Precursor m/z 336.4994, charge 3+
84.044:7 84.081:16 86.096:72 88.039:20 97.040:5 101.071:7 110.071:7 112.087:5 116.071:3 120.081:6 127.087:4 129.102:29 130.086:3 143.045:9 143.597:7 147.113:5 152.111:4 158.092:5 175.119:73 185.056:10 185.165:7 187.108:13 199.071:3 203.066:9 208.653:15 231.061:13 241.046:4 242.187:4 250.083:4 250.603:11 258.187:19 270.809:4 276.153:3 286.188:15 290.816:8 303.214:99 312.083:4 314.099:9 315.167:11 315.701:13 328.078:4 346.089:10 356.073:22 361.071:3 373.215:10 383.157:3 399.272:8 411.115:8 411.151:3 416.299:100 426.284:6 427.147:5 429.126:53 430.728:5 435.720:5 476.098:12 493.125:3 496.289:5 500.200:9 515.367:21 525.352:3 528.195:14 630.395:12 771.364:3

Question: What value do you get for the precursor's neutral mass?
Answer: Neutral mass = 3 × (m/z − 1.00728) = 1006.476 Da.

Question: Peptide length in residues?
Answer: Residues: 8.

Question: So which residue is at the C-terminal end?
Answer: Arginine (R).

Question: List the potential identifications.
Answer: M[Oxidation]DDDVLKR (high, 99%)

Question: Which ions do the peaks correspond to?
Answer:
175.119 → y1
303.214 → y2
152.111 → y2^2
416.299 → y3
208.653 → y3^2
515.367 → y4
258.187 → y4^2
630.395 → y5
315.701 → y5^2
373.215 → y6^2
430.728 → y7^2
493.125 → b4
158.092 → y1-NH3
286.188 → y2-NH3
143.597 → y2-NH3^2
399.272 → y3-NH3
199.071 → b2-CH4SO
314.099 → b3-CH4SO
429.126 → b4-CH4SO
528.195 → b5-CH4SO
315.167 → prec-CH4SO^3
203.066 → int. DD-CO
231.061 → int. DD
242.187 → int. LK
346.089 → int. DDD
84.081 → imm. K-NH3
86.096 → imm. L/I
88.039 → imm. D
112.087 → imm. R-NH3